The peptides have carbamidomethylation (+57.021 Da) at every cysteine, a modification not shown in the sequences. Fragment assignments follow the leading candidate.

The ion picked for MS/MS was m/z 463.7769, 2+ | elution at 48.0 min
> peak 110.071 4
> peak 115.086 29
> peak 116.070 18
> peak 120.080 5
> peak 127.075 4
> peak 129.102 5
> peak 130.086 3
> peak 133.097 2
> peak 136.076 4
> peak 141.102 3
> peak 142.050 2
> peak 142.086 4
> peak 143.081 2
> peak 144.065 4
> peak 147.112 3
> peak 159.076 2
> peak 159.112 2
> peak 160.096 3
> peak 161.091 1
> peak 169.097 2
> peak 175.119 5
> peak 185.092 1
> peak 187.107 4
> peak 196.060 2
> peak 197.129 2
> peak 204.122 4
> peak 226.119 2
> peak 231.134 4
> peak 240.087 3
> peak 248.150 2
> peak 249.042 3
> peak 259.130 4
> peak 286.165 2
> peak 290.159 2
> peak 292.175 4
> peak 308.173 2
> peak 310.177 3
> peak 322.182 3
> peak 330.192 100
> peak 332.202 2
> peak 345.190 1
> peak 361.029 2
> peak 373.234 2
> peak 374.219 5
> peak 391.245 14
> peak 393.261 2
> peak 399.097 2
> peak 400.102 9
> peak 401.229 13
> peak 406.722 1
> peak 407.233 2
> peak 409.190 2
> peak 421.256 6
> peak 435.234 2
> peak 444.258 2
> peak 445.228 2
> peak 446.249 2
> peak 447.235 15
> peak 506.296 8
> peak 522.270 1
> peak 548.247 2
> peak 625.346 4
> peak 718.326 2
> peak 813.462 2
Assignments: 147.112 -> y1 +K, 310.177 -> y2 +Y, 506.296 -> y4 +PV, 322.182 -> y5^2 +H, 813.462 -> y7 +GI, 407.233 -> y7^2, 421.256 -> b4, 129.102 -> y1-H2O, 130.086 -> y1-NH3, 393.261 -> a4, 110.071 -> imm(H), 136.076 -> imm(Y)
First choice: LGIHPVYK, very likely
Molecular formula: C45H71N11O10 | Precursor error: +0.8 ppm | Share of listed intensity explained: 12% | Protein: Carbamoyl phosphate synthase large chain (carB, P9WPK3) | Protein positions: 522-529 | Protein's organism: Mycobacterium tuberculosis | Order not fixed by the main ion series: G2-I3, P5-V6

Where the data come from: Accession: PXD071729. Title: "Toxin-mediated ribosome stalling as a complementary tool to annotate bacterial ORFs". Organism of origin: Mycobacterium tuberculosis H37Rv. Cleaved with trypsin. Spectra were acquired on Orbitrap Eclipse.